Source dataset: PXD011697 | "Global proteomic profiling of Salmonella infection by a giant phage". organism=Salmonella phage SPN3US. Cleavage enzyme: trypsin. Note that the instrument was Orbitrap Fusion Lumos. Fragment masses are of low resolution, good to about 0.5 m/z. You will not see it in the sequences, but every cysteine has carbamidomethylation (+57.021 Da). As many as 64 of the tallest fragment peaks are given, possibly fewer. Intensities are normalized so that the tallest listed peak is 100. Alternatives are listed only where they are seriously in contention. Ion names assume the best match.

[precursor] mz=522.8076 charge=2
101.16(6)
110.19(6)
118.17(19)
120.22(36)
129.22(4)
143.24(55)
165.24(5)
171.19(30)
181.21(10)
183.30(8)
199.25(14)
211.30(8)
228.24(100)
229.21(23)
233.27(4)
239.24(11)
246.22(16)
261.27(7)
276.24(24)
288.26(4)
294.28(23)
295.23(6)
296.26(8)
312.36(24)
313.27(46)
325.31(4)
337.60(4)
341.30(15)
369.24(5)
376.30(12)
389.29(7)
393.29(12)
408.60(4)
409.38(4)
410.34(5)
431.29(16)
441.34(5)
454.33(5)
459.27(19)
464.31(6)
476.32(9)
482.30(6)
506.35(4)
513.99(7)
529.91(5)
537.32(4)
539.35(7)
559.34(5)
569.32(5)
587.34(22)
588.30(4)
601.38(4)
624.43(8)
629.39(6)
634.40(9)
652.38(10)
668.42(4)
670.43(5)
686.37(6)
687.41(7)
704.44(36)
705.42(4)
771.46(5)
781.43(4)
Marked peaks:
118.17: y1
120.22: immonium F
143.24: a2
171.19: b2
228.24: b3
246.22: y2
313.27: a4
341.30: b4
376.30: y3-NH3
393.29: y3
410.34: a5
506.35: y4
539.35: b6
634.40: b7-H2O
652.38: b7
686.37: y6-H2O
687.41: y6-NH3
704.44: y6
705.42: y6 M+1
781.43: b8-H2O
Best candidate: GLGLPTLFQV
Match confidence: very strong
Other contenders: none
Mods: none; Formula: C50H81N11O13; Error: -0.8 ppm; Bond coverage: 7 of 9; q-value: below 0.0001; Order not shown by the fragments: G1-L2, P5-T6